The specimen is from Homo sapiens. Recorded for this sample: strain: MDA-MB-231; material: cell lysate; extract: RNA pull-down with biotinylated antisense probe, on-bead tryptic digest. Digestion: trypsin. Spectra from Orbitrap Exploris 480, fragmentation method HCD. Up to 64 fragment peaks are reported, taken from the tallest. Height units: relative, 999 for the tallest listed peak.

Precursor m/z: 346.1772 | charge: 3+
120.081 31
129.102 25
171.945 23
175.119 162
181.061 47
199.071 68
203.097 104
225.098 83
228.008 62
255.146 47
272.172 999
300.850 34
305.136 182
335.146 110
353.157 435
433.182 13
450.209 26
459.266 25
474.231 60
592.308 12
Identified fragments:
mz,ion
175.119,y1+
225.098,b2+
255.146,y2-NH3+
272.172,y2+
335.146,b3-H2O+
353.157,b3+
433.182,b4-NH3+
450.209,b4+
474.231,y4+
Peptide call: HSQPLSDPR
Certainty: 0.99
PTMs: none | Calculated monoisotopic mass: 1035.5098 Da | Precursor mass error: +0.0 ppm | Matched intensity: 76% | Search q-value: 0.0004 | Protein match: CST complex subunit CTC1 (CTC1, Q2NKJ3) | Observed mass: 1035.510 Da | Stretches of unproven order: H1-S2, S6-D7